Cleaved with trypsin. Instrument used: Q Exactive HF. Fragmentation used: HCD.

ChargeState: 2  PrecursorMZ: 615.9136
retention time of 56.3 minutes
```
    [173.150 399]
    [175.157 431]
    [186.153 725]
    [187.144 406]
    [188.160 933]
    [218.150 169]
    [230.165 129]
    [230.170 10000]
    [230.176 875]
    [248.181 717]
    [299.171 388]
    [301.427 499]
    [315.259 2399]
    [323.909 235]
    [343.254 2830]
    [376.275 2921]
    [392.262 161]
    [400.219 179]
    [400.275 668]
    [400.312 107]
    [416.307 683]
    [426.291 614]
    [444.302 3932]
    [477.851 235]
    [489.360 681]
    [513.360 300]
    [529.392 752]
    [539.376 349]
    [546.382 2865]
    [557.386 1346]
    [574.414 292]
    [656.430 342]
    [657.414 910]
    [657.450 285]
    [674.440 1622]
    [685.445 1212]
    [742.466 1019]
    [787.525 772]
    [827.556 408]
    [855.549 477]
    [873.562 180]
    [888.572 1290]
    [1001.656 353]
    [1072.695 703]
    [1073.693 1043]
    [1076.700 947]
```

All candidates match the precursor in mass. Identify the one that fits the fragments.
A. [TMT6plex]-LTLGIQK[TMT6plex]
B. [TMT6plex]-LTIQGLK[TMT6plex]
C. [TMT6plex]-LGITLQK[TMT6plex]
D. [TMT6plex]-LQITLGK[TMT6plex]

B - [TMT6plex]-LTIQGLK[TMT6plex]. b and y ions matched in the spectrum: 8 for A, 12 for B, 6 for C and 6 for D.

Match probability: 99%
Assignments:
230.170	intact tag
299.171	internal-IQG
315.259	a1
343.254	b1
376.275	y1
400.219	internal-TIQG
416.307	a2
426.291	b2-H2O
444.302	b2
489.360	y2
529.392	a3
539.376	b3-H2O
546.382	y3
557.386	b3
656.430	y4-H2O
657.414	y4-NH3
657.450	a4
674.440	y4
685.445	b4
742.466	b5
787.525	y5
827.556	a6
855.549	b6
888.572	y6